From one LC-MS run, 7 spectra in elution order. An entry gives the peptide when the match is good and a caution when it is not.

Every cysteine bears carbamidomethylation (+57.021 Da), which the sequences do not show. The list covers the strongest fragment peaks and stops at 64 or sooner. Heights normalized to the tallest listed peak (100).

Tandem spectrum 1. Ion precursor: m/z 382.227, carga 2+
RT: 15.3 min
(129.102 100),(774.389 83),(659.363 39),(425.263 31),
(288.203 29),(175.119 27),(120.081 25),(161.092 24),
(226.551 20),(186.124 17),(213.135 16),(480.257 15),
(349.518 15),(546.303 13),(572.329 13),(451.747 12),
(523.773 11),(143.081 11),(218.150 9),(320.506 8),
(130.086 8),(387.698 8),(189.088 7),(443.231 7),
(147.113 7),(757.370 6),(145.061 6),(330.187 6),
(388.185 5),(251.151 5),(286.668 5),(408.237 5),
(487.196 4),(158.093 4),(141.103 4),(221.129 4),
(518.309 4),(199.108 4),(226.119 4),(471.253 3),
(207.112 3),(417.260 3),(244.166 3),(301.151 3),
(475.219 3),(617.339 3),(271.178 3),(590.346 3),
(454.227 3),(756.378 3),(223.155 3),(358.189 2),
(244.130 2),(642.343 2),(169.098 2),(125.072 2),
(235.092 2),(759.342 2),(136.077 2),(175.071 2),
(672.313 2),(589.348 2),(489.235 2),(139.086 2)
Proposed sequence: no reliable match

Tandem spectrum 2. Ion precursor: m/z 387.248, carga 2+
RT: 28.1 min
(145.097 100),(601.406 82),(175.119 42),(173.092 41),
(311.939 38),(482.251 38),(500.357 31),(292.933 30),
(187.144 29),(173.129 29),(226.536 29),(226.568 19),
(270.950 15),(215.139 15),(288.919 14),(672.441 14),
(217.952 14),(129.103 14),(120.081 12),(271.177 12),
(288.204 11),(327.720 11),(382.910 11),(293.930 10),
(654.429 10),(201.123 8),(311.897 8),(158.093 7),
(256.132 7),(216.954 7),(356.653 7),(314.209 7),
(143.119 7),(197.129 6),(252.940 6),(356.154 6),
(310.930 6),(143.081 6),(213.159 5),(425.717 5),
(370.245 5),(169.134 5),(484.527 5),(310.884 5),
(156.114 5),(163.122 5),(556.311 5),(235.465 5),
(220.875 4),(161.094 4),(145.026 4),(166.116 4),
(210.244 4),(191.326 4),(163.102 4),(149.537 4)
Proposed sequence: TATIVLR
Reliability: 0.80
Other contenders: -
Annotation:
ion	m/z
y1 +R	175.12
y2 +L	288.20
y4 +IV	500.36
y5 +T	601.41
y6 +A	672.44
b2 +TA	173.09
y1-NH3	158.09
y2-NH3	271.18
y3-NH3	370.25
y6-H2O	654.43
y6-H2O++	327.72
b3-H2O	256.13
a2	145.10
TI-CO internal	187.14
TI-H2O internal	197.13
IV internal	213.16
TI internal	215.14
TIV internal	314.21

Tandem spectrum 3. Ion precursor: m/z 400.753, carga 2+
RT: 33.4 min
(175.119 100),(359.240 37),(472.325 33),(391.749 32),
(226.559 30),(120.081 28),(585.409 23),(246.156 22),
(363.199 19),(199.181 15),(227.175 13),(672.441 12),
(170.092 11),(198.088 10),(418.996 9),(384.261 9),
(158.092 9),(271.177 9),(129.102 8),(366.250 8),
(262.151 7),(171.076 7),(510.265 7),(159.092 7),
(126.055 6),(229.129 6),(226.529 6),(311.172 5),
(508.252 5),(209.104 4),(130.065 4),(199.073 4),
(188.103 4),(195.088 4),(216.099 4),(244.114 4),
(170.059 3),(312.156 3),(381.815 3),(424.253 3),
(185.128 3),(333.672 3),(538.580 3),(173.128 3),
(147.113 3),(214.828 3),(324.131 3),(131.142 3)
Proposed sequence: QSLLIAR
Reliability: 0.95
Other contenders: -
Theoretical neutral mass: 799.4916 Da | Explained intensity: 61% | Backbone bonds with an ion: 6 of 6
Annotation:
ion	m/z
y1 +R	175.12
y2 +A	246.16
y3 +I	359.24
y4 +L	472.33
y5 +L	585.41
y6 +S	672.44
b2 +QS	216.10
y1-NH3	158.09
y2-NH3	229.13
b2-H2O	198.09
b2-NH3	199.07
b3-H2O	311.17
b3-NH3	312.16
b4-H2O	424.25
a2	188.10
p-H2O++	391.75
IA internal	185.13
LL-CO internal	199.18
LL internal	227.18

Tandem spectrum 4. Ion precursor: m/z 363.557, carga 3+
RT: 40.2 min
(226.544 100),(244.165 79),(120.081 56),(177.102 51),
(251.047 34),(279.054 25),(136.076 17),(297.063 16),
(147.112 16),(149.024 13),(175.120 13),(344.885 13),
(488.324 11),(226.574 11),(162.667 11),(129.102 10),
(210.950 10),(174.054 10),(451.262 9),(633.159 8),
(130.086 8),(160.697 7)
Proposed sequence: KLFGRDKPK
Reliability: 0.60
Other contenders: -
Annotation:
ion	m/z
y1 +K	147.11
y2 +P	244.17
y1-H2O	129.10
y1-NH3	130.09
immonium F	120.08

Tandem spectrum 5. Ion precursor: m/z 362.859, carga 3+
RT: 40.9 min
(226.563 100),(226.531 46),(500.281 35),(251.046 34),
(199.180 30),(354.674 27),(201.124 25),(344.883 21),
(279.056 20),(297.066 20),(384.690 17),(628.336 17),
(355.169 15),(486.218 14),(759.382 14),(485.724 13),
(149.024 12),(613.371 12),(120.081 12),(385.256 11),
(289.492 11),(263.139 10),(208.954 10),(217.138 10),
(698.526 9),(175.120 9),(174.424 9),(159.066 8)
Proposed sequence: no confident match

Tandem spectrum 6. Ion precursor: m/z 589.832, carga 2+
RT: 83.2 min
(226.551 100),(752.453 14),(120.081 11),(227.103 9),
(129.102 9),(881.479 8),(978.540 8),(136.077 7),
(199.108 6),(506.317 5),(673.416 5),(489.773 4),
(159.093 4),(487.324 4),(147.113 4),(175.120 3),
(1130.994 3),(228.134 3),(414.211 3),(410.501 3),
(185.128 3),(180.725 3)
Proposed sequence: TPVPTGPPVWK
Reliability: 0.65
Other contenders: -
Annotation:
ion	m/z
y1 +K	147.11
y8	881.48
b2 +TP	199.11
y1-H2O	129.10
immonium W	159.09

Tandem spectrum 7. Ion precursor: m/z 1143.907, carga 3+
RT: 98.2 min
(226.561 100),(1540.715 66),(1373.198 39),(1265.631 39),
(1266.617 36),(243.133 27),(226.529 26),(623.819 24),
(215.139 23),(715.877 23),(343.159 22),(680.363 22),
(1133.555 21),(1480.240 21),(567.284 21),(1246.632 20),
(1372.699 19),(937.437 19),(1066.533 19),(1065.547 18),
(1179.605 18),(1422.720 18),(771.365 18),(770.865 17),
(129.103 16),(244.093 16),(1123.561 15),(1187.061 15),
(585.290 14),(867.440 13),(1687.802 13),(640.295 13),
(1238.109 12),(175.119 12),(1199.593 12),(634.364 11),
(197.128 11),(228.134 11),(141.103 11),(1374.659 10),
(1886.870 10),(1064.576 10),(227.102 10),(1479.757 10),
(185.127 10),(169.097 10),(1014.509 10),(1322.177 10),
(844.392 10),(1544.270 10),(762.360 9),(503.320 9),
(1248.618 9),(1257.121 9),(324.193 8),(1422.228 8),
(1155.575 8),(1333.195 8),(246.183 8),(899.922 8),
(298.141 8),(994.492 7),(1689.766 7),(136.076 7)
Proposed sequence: not identified

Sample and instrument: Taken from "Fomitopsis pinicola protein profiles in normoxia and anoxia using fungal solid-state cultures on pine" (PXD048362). The sample was prepared from Fomitopsis pinicola. Enzyme used for proteolysis: trypsin. Instrument of acquisition: Orbitrap Exploris 480.